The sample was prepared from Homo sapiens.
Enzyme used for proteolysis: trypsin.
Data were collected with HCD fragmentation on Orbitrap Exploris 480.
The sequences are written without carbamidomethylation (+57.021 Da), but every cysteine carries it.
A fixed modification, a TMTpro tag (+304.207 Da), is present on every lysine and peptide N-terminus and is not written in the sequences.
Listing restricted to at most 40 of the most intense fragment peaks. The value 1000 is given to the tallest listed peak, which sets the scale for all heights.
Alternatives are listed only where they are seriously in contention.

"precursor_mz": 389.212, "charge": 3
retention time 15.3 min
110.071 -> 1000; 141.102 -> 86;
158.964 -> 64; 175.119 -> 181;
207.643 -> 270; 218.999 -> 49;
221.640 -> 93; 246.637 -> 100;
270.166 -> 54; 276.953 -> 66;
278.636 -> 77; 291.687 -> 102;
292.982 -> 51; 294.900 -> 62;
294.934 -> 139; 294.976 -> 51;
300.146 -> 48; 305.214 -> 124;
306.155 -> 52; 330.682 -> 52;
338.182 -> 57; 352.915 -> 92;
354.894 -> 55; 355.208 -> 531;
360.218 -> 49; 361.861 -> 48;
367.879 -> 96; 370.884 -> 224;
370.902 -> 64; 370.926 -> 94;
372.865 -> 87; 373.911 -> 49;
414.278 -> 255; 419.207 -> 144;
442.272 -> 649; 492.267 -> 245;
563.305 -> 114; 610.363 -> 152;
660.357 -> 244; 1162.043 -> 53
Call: HPAHPM[+15.9949]R, 95%
PTMs: oxidation on M6
Molecular formula: C44[13C]7H81N15[15N]2O12S
Matched intensity: 68%
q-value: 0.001
From protein: Plectin (PLEC, Q15149)
Location: 935-941
Stretches of unproven order: P5-M6
Peak assignments:
110.071 -> 1000 = H immonium; 141.102 -> 86 = none;
158.964 -> 64 = none; 175.119 -> 181 = y(1);
207.643 -> 270 = none; 218.999 -> 49 = none;
221.640 -> 93 = b(1)^2; 246.637 -> 100 = y(4)-CH4SO^2;
270.166 -> 54 = b(2)^2; 276.953 -> 66 = none;
278.636 -> 77 = y(4)^2; 291.687 -> 102 = none;
292.982 -> 51 = none; 294.900 -> 62 = none;
294.934 -> 139 = none; 294.976 -> 51 = none;
300.146 -> 48 = none; 305.214 -> 124 = whole tag;
306.155 -> 52 = internal PAH; 330.682 -> 52 = none;
338.182 -> 57 = none; 352.915 -> 92 = none;
354.894 -> 55 = none; 355.208 -> 531 = y(3)-CH4SO;
360.218 -> 49 = none; 361.861 -> 48 = none;
367.879 -> 96 = p-CH4SO^3; 370.884 -> 224 = none;
370.902 -> 64 = none; 370.926 -> 94 = none;
372.865 -> 87 = none; 373.911 -> 49 = none;
414.278 -> 255 = a(1); 419.207 -> 144 = y(3);
442.272 -> 649 = b(1); 492.267 -> 245 = y(4)-CH4SO;
563.305 -> 114 = y(5)-CH4SO; 610.363 -> 152 = b(3);
660.357 -> 244 = y(6)-CH4SO; 1162.043 -> 53 = none